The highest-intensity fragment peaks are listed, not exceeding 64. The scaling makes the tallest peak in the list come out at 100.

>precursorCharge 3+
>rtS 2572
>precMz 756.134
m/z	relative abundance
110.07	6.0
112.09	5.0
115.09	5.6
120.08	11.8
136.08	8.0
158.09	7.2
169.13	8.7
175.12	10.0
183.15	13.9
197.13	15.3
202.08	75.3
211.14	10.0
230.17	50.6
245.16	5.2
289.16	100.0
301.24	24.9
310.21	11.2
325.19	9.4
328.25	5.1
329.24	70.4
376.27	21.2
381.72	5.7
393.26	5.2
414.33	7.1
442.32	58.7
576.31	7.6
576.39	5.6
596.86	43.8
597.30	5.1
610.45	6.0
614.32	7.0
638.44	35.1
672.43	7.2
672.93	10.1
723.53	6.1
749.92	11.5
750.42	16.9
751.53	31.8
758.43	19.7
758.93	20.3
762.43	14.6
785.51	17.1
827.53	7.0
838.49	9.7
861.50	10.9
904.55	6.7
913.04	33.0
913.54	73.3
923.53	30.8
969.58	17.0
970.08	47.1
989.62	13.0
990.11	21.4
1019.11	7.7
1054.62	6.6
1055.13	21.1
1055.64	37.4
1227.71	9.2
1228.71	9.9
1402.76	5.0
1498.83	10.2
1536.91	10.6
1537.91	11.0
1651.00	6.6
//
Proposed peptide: (tmt)-VLPVIPPELRPLVPLDGGR
Conf.: very high, 99%
Next best: nothing close
Calculated monoisotopic mass: 2265.3776 Da
Explained intensity: 60%
Cleavages seen: 9 of 18
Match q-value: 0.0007
Order not shown by the fragments: P3-V4, P6-E8, L9-R10, P11-V13, P14-D16
What each peak is:
112.09: imm. R-NH3
158.09: y1-NH3
169.13: PV-CO internal
175.12: y1
183.15: LP-CO internal
197.13: PV internal
211.14: LP internal
230.17: whole tag
289.16: y3
301.24: a1
310.21: LPV internal
329.24: b1
414.33: a2
442.32: b2
596.86: y11^2+
597.30: y6-NH3
610.45: a4
614.32: y6
638.44: b4
672.43: b10^2+
672.93: b10^2+ isotope
723.53: a5
749.92: y14-NH3^2+
750.42: y14-NH3^2+ isotope
751.53: b5
758.43: y14^2+
758.93: y14^2+ isotope
913.04: y17^2+
923.53: y9
969.58: y18^2+
989.62: b16^2+
990.11: b16^2+ isotope
1498.83: y14-NH3

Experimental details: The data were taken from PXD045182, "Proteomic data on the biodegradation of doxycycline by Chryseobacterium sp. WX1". The sample under study is from Chryseobacterium sp. P567. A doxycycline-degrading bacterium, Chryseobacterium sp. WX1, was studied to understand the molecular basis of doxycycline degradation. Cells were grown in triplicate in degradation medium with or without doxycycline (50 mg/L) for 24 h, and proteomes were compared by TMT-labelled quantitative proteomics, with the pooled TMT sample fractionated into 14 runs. Experimental condition: strain: WX1; material: cells; time: 24 h; medium: doxycycline degradation medium. The proteins were cleaved with trypsin. Acquisition: HCD on Orbitrap Exploris 480.